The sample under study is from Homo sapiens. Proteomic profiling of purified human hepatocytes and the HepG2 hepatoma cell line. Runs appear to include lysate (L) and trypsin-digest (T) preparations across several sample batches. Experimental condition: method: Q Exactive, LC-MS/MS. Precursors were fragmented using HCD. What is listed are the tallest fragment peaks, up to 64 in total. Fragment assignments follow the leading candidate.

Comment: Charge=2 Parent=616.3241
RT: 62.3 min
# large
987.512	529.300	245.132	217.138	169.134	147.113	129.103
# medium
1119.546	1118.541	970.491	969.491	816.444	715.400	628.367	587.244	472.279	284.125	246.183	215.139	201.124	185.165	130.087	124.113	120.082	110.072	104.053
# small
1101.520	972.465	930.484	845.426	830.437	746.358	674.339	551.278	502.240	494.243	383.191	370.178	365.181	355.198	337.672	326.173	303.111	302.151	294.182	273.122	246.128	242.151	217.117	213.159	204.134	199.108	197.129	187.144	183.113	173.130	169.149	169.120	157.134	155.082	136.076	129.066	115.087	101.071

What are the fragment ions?
147.113 (y1); 246.183 (y2); 472.279 (y4); 529.300 (y5); 628.367 (y6); 715.400 (y7); 816.444 (y8); 930.484 (y9); 987.512 (y10); 1118.541 (y11); 245.132 (b2); 302.151 (b3); 129.103 (y1-H2O); 130.087 (y1-NH3); 969.491 (y10-H2O); 970.491 (y10-NH3); 1101.520 (y11-NH3); 587.244 (b6-NH3); 217.138 (a2); 155.082 (internal GP); 273.122 (internal GNT); 284.125 (internal GPE); 303.111 (internal MGN); 326.173 (internal PEV); 383.191 (internal VGPE); 104.053 (imm. M); 1119.546 (y11 M+1)

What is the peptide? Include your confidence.
IMGNTSVGPEVK (confident, 99%)

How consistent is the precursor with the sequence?
We calculate m/z 616.3212, so the error is +4.7 ppm.

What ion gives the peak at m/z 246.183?
The peak at m/z 246.183 is assigned to y2, which represents the last 2 residues (VK), charge 1+.

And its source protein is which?
Aldehyde oxidase (AOX1, Q06278), residues 265 to 276.

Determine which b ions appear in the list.
b2 and b3.